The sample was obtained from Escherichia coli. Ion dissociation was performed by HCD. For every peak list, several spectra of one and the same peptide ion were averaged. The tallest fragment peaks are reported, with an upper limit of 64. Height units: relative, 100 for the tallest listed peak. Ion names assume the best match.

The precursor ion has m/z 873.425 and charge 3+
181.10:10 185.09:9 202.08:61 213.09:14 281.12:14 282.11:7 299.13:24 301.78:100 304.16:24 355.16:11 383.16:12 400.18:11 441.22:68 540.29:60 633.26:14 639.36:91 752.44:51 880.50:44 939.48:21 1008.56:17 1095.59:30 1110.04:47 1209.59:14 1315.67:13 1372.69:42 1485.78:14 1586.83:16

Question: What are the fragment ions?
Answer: 304.16 [y2]; 441.22 [y3]; 540.29 [y4]; 639.36 [y5]; 752.44 [y6]; 880.50 [y7]; 1008.56 [y8]; 1095.59 [y9]; 1315.67 [y11]; 1372.69 [y12]; 1485.78 [y13]; 1586.83 [y14]; 939.48 [y17^2]; 1110.04 [y20^2]; 202.08 [b2]; 299.13 [b3]; 400.18 [b4]; 281.12 [b3-H2O]; 282.11 [b3-NH3]; 383.16 [b4-NH3]; 185.09 [int. SP]; 213.09 [int. PD]; 633.26 [int. PDEPGH]

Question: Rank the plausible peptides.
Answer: NSPTPDEPGHTLGGYSQQIVVHER
Probability: 0.99

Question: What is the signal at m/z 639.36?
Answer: At m/z 639.36 the ion is y5, which denotes the last 5 residues (VVHER), charge 1+.

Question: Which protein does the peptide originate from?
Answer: Aldehyde reductase YahK (yahK, P75691), residues 115 to 138.

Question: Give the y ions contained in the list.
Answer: y2, y3, y4, y5, y6, y7, y8, y9, y11, y12, y13, y14, y17 and y20.